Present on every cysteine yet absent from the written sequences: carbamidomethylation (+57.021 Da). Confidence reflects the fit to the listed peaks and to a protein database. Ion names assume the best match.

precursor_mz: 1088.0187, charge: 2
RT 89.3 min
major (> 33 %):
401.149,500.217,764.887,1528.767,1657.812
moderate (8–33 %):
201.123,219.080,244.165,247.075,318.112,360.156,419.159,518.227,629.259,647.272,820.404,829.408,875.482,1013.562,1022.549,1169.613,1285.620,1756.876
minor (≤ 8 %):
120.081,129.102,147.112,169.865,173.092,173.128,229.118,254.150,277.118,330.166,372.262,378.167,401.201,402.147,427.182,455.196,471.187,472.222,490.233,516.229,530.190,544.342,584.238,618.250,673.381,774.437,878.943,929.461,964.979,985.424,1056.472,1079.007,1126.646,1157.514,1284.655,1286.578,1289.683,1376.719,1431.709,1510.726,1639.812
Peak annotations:
- 147.112: y1
- 244.165: y2
- 372.262: y3
- 544.342: y5
- 673.381: y6
- 774.437: y7
- 875.482: y8
- 1022.549: y9
- 1169.613: y10
- 1284.655: y11
- 1431.709: y12
- 1528.767: y13
- 764.887: y13(2+)
- 1657.812: y14
- 829.408: y14(2+)
- 1756.876: y15
- 878.943: y15(2+)
- 929.461: y16(2+)
- 964.979: y17(2+)
- 247.075: b2
- 318.112: b3
- 419.159: b4
- 518.227: b5
- 647.272: b6
- 129.102: y1-18
- 1639.812: y14-18
- 820.404: y14-18(2+)
- 401.149: b4-18
- 500.217: b5-18
- 629.259: b6-18
- 219.080: a2
- 490.233: a5
- 1079.007: precursor-18(2+)
- 173.092: int. AT
- 173.128: int. TV-28
- 201.123: int. TV
- 229.118: int. VE
- 330.166: int. TVE
- 360.156: int. PFD
- 401.201: int. ATVE
- 120.081: imm(F)
Plausible peptides: {"DMATVEPFDFFTTEATKPK": "99%"}
Modified residues: none
Chemical formula: C99H147N21O32S
Calculated monoisotopic mass: 2174.0242 Da
Precursor mass error: -0.6 ppm
Bonds covered: 16 of 18
Protein match: Uncharacterized protein (AXG93_399s1250, A0A176WL04)
Protein's organism: Marchantia polymorpha
Measured neutral mass: 2174.023 Da

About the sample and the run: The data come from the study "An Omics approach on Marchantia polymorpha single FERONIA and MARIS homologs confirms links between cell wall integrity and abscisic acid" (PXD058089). Source species: Marchantia polymorpha. Experimental condition: run type: fraction series; material: thallus with rhizoids; pooled conditions: Tak-1, Tak-2, Mpfer-1, Mpmri-1; extract: strong cation exchange fractionation; fraction: SCX fraction 6. Digestion was done with trypsin. Instrument: Q Exactive Plus, HCD.